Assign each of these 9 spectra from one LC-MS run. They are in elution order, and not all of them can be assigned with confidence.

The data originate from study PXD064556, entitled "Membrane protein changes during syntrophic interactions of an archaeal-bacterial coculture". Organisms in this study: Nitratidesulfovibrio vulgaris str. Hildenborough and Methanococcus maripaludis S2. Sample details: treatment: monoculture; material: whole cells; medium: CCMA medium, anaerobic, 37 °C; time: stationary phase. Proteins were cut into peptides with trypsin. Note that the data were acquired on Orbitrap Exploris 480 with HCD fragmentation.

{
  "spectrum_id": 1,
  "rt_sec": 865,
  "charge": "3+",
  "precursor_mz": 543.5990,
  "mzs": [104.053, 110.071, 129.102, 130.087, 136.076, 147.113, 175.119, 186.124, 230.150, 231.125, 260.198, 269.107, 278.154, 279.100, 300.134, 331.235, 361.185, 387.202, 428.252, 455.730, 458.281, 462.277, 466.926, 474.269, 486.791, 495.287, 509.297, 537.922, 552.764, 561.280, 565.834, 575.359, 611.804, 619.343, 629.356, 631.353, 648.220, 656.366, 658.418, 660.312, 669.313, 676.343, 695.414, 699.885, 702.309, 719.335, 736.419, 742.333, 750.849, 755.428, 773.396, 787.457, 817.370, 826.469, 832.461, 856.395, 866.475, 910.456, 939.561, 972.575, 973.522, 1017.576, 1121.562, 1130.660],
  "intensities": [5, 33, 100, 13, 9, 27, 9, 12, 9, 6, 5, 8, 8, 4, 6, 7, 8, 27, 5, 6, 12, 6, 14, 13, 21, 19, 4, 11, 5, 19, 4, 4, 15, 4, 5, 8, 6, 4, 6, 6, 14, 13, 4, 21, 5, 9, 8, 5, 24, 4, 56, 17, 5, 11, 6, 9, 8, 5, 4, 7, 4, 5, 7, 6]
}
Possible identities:
#1 KYDTPNHPW(+15.99)IGER: fairly high
Theoretical neutral mass: 1627.7743 Da | Precursor mass error: +0.5 ppm | Protein's organism: Methanococcus maripaludis | Observed mass: 1627.775 Da
Peak annotations:
y1 +R 175.119
y3 +GE 361.185
y4 +I 474.269
y5 +W(+15.99) 676.343
y6 +P 773.396
y6(2+) 387.202
y7 +H 910.456
y7(2+) 455.730
y9 +PN 1121.562
y9(2+) 561.280
y10(2+) +T 611.804
y11(2+) +D 669.313
y12(2+) +Y 750.849
b6 719.335
b7 +H 856.395
y9-NH3(2+) 552.764
y11-H2O(2+) 660.312
y12-NH3(2+) 742.333
b6-NH3 702.309
prec-NH3(3+) 537.922
int(YD) 279.100
int(PW(+15.99)) 300.134
Imm-H 110.071
Imm-Y 136.076

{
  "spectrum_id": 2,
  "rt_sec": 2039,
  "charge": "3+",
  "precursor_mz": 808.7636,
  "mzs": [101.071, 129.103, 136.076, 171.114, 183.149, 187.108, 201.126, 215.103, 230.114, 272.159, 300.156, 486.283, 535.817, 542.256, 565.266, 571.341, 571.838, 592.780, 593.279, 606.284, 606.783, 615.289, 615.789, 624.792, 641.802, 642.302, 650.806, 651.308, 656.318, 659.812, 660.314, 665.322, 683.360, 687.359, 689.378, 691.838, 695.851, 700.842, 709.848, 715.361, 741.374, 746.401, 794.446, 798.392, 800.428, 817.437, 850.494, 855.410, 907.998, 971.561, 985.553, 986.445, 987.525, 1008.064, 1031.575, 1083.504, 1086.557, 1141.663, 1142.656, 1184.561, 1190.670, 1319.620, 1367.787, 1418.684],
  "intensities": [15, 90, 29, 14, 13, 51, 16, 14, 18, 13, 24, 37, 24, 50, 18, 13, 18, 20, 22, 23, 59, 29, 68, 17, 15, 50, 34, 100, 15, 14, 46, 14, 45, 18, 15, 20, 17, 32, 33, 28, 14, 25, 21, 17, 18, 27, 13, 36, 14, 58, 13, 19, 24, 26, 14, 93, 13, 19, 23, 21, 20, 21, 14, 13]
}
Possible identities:
#1 AGIKYPLIDVAVTPMGN(+0.98)GAGH(+15.99)AVR: medium
Observed mass: 2423.269 Da
Peak annotations:
y7 683.360
y8 +N(+0.98) 798.392
y9 +G 855.410
y10 +M 986.445
y11 +P 1083.504
y11(2+) 542.256
y12 +T 1184.561
y12(2+) 592.780
b9 971.561
b9(2+) 486.283
b10(2+) +V 535.817
b11 +A 1141.663
b11(2+) 571.341
a2 101.071
int(AVT) 272.159
Imm-Y 136.076
b11(2+)+i 571.838
y12(2+)+i 593.279

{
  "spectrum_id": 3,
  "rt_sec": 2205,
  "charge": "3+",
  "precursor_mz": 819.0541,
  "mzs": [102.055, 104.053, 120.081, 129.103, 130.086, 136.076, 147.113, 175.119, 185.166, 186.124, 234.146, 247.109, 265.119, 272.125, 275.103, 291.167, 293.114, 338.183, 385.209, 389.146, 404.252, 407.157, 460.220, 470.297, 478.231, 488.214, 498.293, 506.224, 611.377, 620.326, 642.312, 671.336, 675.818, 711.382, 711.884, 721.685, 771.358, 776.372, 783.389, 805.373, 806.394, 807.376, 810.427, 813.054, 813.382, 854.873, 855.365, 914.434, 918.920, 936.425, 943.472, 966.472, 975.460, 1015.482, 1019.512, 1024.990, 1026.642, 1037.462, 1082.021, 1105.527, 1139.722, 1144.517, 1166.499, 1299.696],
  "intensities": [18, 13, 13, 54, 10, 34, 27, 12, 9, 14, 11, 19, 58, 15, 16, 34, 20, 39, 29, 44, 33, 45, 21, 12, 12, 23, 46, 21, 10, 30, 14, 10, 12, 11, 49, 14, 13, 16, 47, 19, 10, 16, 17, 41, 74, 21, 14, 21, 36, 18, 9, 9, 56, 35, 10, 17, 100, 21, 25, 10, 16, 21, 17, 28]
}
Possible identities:
#1 EYNVLKENDALETMYSEIGSK + a sodium ion in place of a proton (+21.982 Da) (site open): fairly high
Protein's organism: Methanococcus maripaludis | Observed mass: 2454.140 Da
Peak annotations:
y1 +K 147.113
y2 +S 234.146
y3 +G 291.167
y4 +I 404.252
y6 +SE 620.326
y7 +Y 783.389
y8 +M 914.434
y9 +T 1015.482
y10 +E(+21.98) 1166.499
y12(2+) +AL 675.818
y15(2+) +END 854.873
y16(2+) +K 918.920
y17(2+) +L 975.460
y18(2+) +V 1024.990
y19(2+) +N 1082.021
y19(3+) 721.685
b2 +EY 293.114
b3 +N 407.157
b4 +V 506.224
b9 1105.527
b13(2+) 771.358
y1-H2O 129.103
y1-NH3 130.086
b2-H2O 275.103
b3-H2O 389.146
b4-H2O 488.214
a1 102.055
a2 265.119
a4 478.231
prec-H2O(3+) 813.054
prec-NH3(3+) 813.382
int(VLKE) 470.297
Imm-M 104.053
Imm-Y 136.076

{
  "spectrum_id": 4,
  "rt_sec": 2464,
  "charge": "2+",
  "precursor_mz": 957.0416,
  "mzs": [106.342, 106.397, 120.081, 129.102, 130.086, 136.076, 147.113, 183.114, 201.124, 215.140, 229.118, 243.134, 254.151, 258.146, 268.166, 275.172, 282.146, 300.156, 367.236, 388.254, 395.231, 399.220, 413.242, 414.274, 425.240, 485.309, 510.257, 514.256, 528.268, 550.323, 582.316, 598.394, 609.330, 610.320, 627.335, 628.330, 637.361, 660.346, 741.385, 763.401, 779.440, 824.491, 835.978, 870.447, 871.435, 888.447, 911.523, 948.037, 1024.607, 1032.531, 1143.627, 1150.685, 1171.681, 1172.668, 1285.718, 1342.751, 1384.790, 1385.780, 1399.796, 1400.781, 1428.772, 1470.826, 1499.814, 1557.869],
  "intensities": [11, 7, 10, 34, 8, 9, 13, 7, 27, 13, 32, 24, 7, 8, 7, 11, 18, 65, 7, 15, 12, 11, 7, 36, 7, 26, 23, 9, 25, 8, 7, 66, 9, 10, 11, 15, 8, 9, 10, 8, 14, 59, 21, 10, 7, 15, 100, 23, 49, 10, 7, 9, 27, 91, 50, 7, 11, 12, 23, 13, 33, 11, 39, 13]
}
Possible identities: unknown
Observed mass: 1912.069 Da

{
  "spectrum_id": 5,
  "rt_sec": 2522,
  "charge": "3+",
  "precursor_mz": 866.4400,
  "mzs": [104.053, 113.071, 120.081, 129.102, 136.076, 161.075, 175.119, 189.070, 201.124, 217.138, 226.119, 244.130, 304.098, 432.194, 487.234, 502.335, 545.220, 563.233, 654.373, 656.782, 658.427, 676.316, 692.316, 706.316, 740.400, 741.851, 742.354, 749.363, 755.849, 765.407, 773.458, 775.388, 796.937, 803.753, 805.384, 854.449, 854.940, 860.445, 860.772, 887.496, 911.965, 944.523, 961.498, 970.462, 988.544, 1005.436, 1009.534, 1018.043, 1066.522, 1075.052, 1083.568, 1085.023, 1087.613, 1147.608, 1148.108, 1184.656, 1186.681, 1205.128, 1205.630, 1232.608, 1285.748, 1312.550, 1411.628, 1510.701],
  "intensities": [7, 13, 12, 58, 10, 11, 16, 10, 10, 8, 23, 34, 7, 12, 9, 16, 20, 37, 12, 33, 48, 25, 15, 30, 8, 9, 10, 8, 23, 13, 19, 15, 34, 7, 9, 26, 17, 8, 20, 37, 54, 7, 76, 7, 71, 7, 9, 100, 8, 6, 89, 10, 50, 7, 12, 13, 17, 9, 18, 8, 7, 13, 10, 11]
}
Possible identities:
#1 GMDKMLVDDLGDVVVTNDGVTILR with a sodium ion in place of a proton (+21.982 Da); the site is not settled: fairly high
Observed mass: 2596.298 Da
Peak annotations:
y1 +R 175.119
y4 +TIL 502.335
y6 +GV 658.427
y7 +D 773.458
y8 +N 887.496
y9 +T 988.544
y10 +V 1087.613
y11 +V 1186.681
y12 +V 1285.748
y14(2+) +GD(+21.98) 740.400
y15(2+) +L 796.937
y16(2+) +D 854.449
y17(2+) +D 911.965
y18(2+) +V 961.498
y19(2+) +L 1018.043
y20(2+) +M 1083.568
y21(2+) +K 1147.608
y21(3+) 765.407
y22(2+) +D 1205.128
y22(3+) 803.753
b2 +GM 189.070
b3 +D 304.098
b4 +K 432.194
b5 +M 563.233
b6 +L 676.316
b7 +V 775.388
b9 +DD 1005.436
b12 +LGD(+21.98) 1312.550
b12(2+) 656.782
b13 +V 1411.628
b13(2+) 706.316
b14 +V 1510.701
b14(2+) 755.849
b15(2+) +V 805.384
y19-NH3(2+) 1009.534
y20-NH3(2+) 1075.052
b5-H2O 545.220
a2 161.075
prec-H2O(3+) 860.445
prec-NH3(3+) 860.772
int(VT) 201.124
int(DK) 244.130
Imm-M 104.053
y21(2+)+i 1148.108
y22(2+)+i 1205.630

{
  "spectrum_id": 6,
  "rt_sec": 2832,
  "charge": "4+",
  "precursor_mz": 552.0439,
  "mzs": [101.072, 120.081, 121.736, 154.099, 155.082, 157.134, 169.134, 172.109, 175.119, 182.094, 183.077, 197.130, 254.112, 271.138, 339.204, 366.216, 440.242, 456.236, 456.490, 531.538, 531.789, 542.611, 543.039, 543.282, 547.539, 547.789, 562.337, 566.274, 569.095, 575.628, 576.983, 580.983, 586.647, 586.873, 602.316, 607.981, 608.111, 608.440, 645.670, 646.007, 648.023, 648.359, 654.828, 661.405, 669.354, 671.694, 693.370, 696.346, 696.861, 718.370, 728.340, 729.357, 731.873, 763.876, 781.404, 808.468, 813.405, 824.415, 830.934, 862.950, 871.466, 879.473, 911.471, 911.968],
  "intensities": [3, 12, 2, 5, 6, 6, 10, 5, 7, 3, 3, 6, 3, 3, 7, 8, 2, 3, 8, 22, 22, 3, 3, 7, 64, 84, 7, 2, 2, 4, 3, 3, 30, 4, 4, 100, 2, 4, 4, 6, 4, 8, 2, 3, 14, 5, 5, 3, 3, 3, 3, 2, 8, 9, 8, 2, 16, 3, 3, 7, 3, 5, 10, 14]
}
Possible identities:
#1 QAAIPVVAFIAAGSPPM(+15.99)ILER + a calcium ion in place of two protons (+37.947 Da) (site open): very low
Observed mass: 2204.146 Da
Peak annotations:
y1 +R 175.119
y12(2+) 654.828
y13(2+) +F 728.340
y14(2+) +A 763.876
y15(2+) +V 813.405
y16(2+) +V 862.950
y17(2+) +P 911.471
b3 +QAA 271.138
y14-CH4SO(2+) 731.873
y15-CH4SO(2+) 781.404
y17-CH4SO(2+) 879.473
b2-H2O 182.094
b2-NH3 183.077
b3-NH3 254.112
b4-H2O 366.216
b6-H2O 562.337
b7-H2O 661.405
a1 101.072
a2 172.109
prec-H2O(4+) 547.539
prec-NH3(4+) 547.789
Imm-F 120.081
y17(2+)+i 911.968

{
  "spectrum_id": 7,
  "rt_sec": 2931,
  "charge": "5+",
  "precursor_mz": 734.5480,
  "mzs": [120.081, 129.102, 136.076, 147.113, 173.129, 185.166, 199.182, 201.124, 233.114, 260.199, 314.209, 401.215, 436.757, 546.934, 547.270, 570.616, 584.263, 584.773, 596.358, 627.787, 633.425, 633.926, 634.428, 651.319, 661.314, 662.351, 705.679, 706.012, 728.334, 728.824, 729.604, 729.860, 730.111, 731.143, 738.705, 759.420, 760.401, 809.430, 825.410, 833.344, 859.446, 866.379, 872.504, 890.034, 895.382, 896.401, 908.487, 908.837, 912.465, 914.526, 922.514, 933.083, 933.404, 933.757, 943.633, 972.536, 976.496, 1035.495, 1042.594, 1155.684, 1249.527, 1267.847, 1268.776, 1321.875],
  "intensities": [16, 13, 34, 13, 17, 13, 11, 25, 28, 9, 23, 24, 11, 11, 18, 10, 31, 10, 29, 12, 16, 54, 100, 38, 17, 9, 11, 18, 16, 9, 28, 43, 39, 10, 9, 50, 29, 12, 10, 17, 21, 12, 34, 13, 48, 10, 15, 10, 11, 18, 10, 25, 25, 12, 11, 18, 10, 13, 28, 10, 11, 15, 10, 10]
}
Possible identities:
#1 RVTAPAYLISVAENDAIEYVSNSPMASENHPER with a potassium ion in place of a proton (+37.956 Da); the site is not settled: low
Observed mass: 3667.704 Da
Peak annotations:
y3 +PER 401.215
y10(2+) 584.263
y11(2+) +S 627.787
y13(2+) +SN 728.334
y22(2+) 1249.527
y22(3+) 833.344
y23(3+) +V 866.379
y24(3+) +S 895.382
y25(3+) +I 933.083
b6 596.358
b7 +Y 759.420
b8 +L 872.504
b8(2+) 436.757
b18(2+) 976.496
b2-NH3(2+) 120.081
prec-NH3(5+) 731.143
int(LIS) 314.209
Imm-Y 136.076

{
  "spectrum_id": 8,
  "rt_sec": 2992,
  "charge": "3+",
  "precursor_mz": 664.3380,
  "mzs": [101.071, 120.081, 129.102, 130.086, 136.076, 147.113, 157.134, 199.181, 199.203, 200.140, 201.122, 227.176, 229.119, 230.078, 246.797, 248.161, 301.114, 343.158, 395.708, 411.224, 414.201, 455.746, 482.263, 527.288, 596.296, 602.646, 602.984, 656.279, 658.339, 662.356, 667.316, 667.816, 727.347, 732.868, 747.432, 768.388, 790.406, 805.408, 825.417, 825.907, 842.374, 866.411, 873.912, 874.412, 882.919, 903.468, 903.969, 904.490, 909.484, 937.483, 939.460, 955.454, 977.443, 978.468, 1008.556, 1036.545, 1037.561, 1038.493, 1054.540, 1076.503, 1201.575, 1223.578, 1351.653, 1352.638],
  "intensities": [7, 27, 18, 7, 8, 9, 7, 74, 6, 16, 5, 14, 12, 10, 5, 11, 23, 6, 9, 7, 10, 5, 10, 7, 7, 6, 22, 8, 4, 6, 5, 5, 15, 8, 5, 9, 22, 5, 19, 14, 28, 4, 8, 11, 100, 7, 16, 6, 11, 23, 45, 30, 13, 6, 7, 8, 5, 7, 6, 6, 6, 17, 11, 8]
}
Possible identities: no peptide assigned
Observed mass: 1989.992 Da

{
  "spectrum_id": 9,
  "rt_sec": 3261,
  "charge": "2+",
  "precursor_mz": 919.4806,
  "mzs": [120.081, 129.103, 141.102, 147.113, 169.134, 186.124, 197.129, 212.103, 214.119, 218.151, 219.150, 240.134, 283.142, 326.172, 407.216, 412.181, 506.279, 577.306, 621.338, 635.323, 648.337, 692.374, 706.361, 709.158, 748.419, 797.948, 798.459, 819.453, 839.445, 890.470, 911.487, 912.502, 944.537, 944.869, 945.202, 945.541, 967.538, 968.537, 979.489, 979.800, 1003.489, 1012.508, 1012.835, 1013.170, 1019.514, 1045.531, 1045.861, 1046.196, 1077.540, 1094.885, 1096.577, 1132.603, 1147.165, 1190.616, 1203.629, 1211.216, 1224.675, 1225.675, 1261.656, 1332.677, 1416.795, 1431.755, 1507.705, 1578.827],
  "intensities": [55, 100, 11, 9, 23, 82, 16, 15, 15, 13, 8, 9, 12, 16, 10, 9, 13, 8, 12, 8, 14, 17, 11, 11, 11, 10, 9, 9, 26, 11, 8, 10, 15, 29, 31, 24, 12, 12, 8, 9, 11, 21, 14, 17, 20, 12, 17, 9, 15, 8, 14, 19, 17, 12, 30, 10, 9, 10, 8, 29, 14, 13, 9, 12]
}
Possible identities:
#1 KMFVEALEEIAMDIAK: high
Theoretical neutral mass: 1836.9365 Da | Precursor mass error: +5.5 ppm | Protein's organism: Methanococcus maripaludis | Observed mass: 1836.947 Da | Termini: one end was not made by the enzyme
Peak annotations:
y1 +K 147.113
y2 +A 218.151
y5 +MDI 577.306
y6 +A 648.337
y8 +EI 890.470
y9 +E 1019.514
y10 +L 1132.603
y11 +A 1203.629
y12 +E 1332.677
y13 +V 1431.755
y14 +F 1578.827
b3 +KMF 407.216
b4 +V 506.279
b5 +E 635.323
b6 +A 706.361
b7 +L 819.453
b9 +EE 1077.540
b10 +I 1190.616
b11 +A 1261.656
b13 +MD 1507.705
y1-H2O 129.103
Imm-F 120.081